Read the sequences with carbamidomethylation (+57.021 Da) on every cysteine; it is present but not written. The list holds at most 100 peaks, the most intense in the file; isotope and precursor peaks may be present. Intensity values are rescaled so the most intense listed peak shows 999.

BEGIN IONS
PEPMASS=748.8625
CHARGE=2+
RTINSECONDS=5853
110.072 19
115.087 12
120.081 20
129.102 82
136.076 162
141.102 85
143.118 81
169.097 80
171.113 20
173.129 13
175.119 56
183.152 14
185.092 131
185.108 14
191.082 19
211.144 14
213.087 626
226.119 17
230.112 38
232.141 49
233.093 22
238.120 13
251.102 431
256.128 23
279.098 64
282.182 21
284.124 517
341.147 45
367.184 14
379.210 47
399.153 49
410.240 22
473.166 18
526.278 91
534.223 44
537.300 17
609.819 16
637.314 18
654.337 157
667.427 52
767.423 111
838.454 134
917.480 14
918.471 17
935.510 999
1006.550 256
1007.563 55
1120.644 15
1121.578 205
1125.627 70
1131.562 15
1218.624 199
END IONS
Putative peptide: DYPDAPALQFFGR, 99%
Mods: none | Mass error: +0.6 ppm | Bond coverage: 11 of 12 | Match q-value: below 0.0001 | Neutral mass: 1495.710 Da | Order not shown by the fragments: D1-Y2
Peaks accounted for: [(935.510, "y8"), (213.087, "int PD"), (284.124, "int PDA"), (251.102, "a2"), (1006.550, "y9"), (1121.578, "y10"), (1218.624, "y11"), (136.076, "imm. Y"), (654.337, "y5"), (838.454, "y7"), (185.092, "int PD-CO"), (767.423, "y6"), (526.278, "y4"), (141.102, "int AP-CO"), (169.097, "int AP"), (279.098, "b2"), (175.119, "y1"), (232.141, "y2"), (379.210, "y3"), (410.240, "int PALQ"), (282.182, "int PAL"), (120.081, "imm. F"), (473.166, "b4-H2O"), (637.314, "y5-NH3"), (609.819, "y11++")]
Another precursor seems to contribute: RGALGVLPQDLPLQELDAAIR (3+, m/z 749.09): b7 667.427, b10 1007.563, b11 1120.644, y10 1125.627

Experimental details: Sampled organism(s): Microbacterium sp. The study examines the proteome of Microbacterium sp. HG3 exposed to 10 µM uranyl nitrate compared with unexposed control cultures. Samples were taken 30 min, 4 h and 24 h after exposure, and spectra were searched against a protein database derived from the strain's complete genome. Recorded for this sample: strain: HG3. Digestion enzyme: trypsin. The mass spectrometer used for acquisition was Q Exactive HF.